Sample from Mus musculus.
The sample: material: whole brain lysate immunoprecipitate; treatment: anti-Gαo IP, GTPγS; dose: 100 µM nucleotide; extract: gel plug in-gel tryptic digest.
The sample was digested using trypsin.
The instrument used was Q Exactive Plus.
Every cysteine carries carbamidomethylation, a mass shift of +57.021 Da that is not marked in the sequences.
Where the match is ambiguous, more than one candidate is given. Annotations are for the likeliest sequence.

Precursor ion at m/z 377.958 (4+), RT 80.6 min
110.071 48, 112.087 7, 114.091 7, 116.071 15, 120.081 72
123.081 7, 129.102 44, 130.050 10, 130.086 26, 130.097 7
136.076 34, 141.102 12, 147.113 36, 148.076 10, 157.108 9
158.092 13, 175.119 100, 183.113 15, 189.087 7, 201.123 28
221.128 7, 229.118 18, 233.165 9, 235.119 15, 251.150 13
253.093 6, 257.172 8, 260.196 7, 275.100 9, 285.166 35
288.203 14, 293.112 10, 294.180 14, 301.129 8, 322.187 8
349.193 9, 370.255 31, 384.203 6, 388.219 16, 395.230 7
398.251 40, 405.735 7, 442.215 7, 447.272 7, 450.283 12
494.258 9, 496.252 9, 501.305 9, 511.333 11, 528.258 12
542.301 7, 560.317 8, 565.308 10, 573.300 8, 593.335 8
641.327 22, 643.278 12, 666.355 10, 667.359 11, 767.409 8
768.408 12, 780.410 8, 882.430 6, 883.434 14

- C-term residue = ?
  That is lysine (K).

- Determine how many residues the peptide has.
  It has 13 residues.

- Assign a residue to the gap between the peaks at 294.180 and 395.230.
  Taking the difference yields 101.050, in agreement with threonine (T), residue mass 101.048.

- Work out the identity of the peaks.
  147.11	y1+ +K
294.18	y2+ +F
395.23	y3+ +T
542.30	y4+ +F
780.41	y6+ +TH
388.22	b4+
501.31	b5+ +I
129.10	y1-H2O+
130.09	y1-NH3+
496.25	y8-NH3++
110.07	imm H
120.08	imm F

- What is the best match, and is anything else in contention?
  KTTGIVETHFTFK (firm)

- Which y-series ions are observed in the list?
  y1, y2, y3, y4 and y6.

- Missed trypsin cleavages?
  1 (after K1).

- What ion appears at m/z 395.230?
  m/z 395.230 is due to y3+, that is, the last 3 residues (TFK), charge 1+.